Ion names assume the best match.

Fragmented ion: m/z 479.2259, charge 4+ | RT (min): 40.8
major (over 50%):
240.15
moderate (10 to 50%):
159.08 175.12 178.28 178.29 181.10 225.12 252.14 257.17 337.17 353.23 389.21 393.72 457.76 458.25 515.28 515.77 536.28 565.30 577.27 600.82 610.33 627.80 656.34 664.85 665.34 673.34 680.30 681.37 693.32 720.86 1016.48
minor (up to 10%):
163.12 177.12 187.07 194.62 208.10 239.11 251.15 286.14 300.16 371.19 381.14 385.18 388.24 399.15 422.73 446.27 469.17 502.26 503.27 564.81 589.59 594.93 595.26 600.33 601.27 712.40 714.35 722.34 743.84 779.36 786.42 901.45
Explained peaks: {"175.12": "y1", "389.21": "y3", "536.28": "y4", "673.34": "y5", "337.17": "y5++", "786.42": "y6", "393.72": "y6++", "901.45": "y7", "1016.48": "y8", "577.27": "y9++", "385.18": "y9+++", "627.80": "y10++", "693.32": "y11++", "743.84": "y12++", "779.36": "y13++", "225.12": "b2-NH3", "469.17": "internal THDD"}
Hits:
* IQDATMTHDDLHFVDR [99%]
Modified residues: none
Theoretical neutral mass: 1912.8738 Da
Mass error: +0.4 ppm
Matched intensity: 29%
Backbone bonds with an ion: 12 of 15
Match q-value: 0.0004
Observed mass: 1912.874 Da

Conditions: In terms of species, the sample is from Escherichia coli. Sample conditions: run type: fraction series; strain: K12; material: affinity pull-down eluate from cell lysate; genotype: SPA-tagged nusG; treatment: anti-FLAG pull-down, bait NusG; extract: sulfo-SDA crosslinked tryptic peptides, peptide size exclusion fraction; fraction: SEC fraction 10. The protease used was trypsin. Analysis was carried out on Orbitrap Fusion Lumos.